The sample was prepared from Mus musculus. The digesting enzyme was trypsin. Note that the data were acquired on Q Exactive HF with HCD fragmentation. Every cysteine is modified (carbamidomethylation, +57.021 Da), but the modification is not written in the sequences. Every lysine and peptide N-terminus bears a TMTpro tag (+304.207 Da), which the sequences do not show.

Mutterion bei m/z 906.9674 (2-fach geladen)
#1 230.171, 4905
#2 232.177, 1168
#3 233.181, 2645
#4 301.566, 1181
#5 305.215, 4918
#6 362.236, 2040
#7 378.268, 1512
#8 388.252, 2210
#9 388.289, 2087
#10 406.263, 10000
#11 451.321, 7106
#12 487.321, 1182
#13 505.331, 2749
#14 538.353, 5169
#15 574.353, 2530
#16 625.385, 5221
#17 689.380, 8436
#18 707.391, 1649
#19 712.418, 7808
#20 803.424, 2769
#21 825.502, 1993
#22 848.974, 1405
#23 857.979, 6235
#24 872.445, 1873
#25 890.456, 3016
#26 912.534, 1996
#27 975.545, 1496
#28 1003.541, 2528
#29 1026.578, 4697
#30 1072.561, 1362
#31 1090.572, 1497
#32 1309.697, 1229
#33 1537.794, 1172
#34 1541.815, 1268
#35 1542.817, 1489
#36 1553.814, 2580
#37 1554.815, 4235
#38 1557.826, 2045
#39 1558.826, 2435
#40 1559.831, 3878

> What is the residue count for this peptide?
It contains 11 residues.

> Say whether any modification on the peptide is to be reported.
Yes, this peptide carries phosphorylation on S3.

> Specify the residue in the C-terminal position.
Lysine (K).

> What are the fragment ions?
451.321 -> y1; 538.353 -> y2; 625.385 -> y3; 712.418 -> y4; 825.502 -> y5; 912.534 -> y6; 1026.578 -> y7; 406.263 -> b1; 505.331 -> b2; 1309.697 -> y10-H3PO4; 487.321 -> b2-H2O; 574.353 -> b3-H3PO4; 689.380 -> b4-H3PO4; 803.424 -> b5-H3PO4; 890.456 -> b6-H3PO4; 1003.541 -> b7-H3PO4; 1090.572 -> b8-H3PO4; 378.268 -> a1; 857.979 -> prec-H3PO4++; 305.215 -> intact tag

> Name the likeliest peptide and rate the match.
TVS[Phospho]DNSLSSSK [firm, 99%]

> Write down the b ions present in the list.
b1 and b2.

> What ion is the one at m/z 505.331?
The signal at m/z 505.331 corresponds to b2, namely the first 2 residues (TV), charge 1+.

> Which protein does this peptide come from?
Formin-binding protein 1 (Fnbp1, Q80TY0), residues 294 to 304.